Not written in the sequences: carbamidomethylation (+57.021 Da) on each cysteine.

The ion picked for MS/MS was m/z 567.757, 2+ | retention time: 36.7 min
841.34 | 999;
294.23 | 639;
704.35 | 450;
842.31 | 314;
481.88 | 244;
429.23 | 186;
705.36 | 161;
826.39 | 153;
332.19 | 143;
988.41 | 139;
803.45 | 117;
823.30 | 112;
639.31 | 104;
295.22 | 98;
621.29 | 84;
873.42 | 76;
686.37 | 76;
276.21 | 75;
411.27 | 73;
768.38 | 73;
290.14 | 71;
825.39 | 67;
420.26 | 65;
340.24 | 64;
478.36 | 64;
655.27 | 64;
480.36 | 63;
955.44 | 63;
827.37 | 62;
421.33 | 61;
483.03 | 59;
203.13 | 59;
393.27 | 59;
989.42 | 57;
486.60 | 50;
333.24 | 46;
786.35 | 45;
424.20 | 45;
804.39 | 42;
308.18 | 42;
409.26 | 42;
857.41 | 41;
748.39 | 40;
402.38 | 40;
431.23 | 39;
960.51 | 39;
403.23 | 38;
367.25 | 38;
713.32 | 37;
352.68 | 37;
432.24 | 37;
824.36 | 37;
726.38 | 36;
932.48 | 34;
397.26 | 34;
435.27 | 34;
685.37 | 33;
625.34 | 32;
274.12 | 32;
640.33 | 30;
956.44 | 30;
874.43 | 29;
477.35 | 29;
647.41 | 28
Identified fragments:
mz,ion
294.23,y2 +FK
409.26,y3 +D
480.36,y4 +A
704.35,y6 +HS
803.45,y7 +V
932.48,y8 +E
203.13,b2 +SD
332.19,b3 +E
431.23,b4 +V
655.27,b6 +HS
726.38,b7 +A
841.34,b8 +D
988.41,b9 +F
276.21,y2-H2O
686.37,y6-H2O
823.30,b8-H2O
705.36,y6 M+1
804.39,y7 M+1
824.36,b8-H2O M+1
842.31,b8 M+1
989.42,b9 M+1
Possible identities:
* SDEVHSADFK, 99%
Modified residues: none
Formula: C48H71N13O19
Calculated mass: 1133.4989 Da
Backbone bonds with an ion: 7 of 9
Neutral mass: 1133.499 Da
Order not shown by the fragments: S1-D2, H5-S6

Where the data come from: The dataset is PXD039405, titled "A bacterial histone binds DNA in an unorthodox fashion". Sample details: organism: Bdellovibrio bacteriovorus; material: cells; extract: sucrose gradient top fraction (soluble cytosolic proteins); method: LTQ Orbitrap Velos, CID, 120 min stepped gradient. The protease here was trypsin. How were the ions fragmented? By CID. Fragment m/z values are accurate only to about 0.5.